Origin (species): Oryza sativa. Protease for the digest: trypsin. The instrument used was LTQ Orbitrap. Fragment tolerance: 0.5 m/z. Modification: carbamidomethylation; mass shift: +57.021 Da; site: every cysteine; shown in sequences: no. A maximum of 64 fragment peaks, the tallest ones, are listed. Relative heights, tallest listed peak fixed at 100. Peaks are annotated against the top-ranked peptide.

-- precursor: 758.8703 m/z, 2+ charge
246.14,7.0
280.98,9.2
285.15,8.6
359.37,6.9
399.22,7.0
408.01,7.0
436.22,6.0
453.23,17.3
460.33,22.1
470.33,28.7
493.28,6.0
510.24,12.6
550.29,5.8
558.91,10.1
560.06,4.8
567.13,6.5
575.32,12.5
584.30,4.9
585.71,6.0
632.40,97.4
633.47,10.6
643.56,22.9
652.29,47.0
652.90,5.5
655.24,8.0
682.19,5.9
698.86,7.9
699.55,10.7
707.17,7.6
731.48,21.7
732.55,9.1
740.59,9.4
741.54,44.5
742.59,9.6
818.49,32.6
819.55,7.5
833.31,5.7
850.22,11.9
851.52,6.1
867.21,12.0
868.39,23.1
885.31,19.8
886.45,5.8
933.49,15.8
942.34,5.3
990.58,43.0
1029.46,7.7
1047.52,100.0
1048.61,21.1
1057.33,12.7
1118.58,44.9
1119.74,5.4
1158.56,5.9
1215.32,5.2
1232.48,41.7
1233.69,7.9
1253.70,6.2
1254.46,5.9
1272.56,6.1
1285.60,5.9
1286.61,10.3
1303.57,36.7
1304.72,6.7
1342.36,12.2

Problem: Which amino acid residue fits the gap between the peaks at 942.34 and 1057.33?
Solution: They sit 114.99 apart, and that matches aspartate (D) (residue mass 115.03).

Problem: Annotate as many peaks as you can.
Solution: 246.14 is y2 +AR; 359.37 is y3 +L; 460.33 is y4 +T; 575.32 is y5 +D; 632.40 is y6 +G; 731.48 is y7 +V; 818.49 is y8 +S; 933.49 is y9 +D; 990.58 is y10 +G; 1047.52 is y11 +G; 1118.58 is y12 +A; 1232.48 is y13 +N; 1303.57 is y14 +A; 652.29 is y14 2+; 285.15 is b3 +NVA; 399.22 is b4 +N; 470.33 is b5 +A; 584.30 is b7 +GG; 699.55 is b8 +D; 885.31 is b10 +SV; 942.34 is b11 +G; 1057.33 is b12 +D; 1158.56 is b13 +T; 1285.60 is y14-H2O; 1286.61 is y14-NH3; 643.56 is y14-H2O 2+; 453.23 is b5-NH3; 510.24 is b6-NH3; 567.13 is b7-NH3; 682.19 is b8-NH3; 868.39 is b10-NH3; 1253.70 is b14-H2O; 633.47 is y6 M+1; 732.55 is y7 M+1; 819.55 is y8 M+1; 886.45 is b10 M+1; 1048.61 is y11 M+1; 1119.74 is y12 M+1; 1304.72 is y14 M+1

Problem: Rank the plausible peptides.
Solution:
1) NVANAGGDSVGDTLAR [0.99]

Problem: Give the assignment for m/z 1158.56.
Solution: That peak, m/z 1158.56, is b13: the first 13 residues (NVANAGGDSVGDT), charge 1+.

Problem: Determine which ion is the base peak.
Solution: m/z 1047.52 = y11; the last 11 residues (GGDSVGDTLAR), charge 1+.

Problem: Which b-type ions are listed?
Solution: b3, b4, b5, b7, b8, b10, b11, b12 and b13.